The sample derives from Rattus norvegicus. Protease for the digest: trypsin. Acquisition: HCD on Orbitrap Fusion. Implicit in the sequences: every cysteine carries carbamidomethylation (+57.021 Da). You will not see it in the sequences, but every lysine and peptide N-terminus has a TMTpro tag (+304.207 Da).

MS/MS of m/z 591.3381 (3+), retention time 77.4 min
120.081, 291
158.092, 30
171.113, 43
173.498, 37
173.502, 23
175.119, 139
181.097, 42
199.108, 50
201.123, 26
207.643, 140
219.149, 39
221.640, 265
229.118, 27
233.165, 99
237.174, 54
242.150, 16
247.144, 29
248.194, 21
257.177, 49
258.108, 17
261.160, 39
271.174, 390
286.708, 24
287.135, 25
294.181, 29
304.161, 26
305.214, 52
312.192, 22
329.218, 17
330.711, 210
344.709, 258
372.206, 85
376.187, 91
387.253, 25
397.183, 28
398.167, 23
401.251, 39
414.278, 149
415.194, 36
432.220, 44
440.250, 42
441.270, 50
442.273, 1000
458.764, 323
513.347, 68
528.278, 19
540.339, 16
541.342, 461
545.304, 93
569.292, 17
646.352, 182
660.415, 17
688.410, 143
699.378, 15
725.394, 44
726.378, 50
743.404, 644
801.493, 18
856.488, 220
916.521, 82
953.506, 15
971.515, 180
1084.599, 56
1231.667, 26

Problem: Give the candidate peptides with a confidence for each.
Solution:
#1 HVFIDLPTLQER - almost certain, 99%

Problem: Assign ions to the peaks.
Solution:
120.081  immonium F
158.092  y1-NH3
171.113  int. PT-CO
175.119  y1
181.097  int. PT-H2O
199.108  int. PT
201.123  int. ID-CO
219.149  int. VF-CO
221.640  b1++
229.118  int. ID
233.165  int. FI-CO
242.150  int. LQ
247.144  int. VF
258.108  int. QE
261.160  int. FI
271.174  b2++
287.135  y2-NH3
294.181  int. LPT-H2O
304.161  y2
305.214  cleaved tag
312.192  int. LPT
344.709  b3++
372.206  y6++
376.187  int. FID
401.251  b4++
414.278  a1
415.194  y3-NH3
432.220  y3
440.250  int. PTLQ
442.273  b1
458.764  b5++
513.347  a2
528.278  y4-NH3
541.342  b2
545.304  y4
569.292  int. PTLQE
646.352  y5
660.415  a3
688.410  b3
725.394  y6-H2O
726.378  y6-NH3
743.404  y6
801.493  b4
856.488  y7
916.521  b5
953.506  y8-H2O
971.515  y8
1084.599  y9
1231.667  y10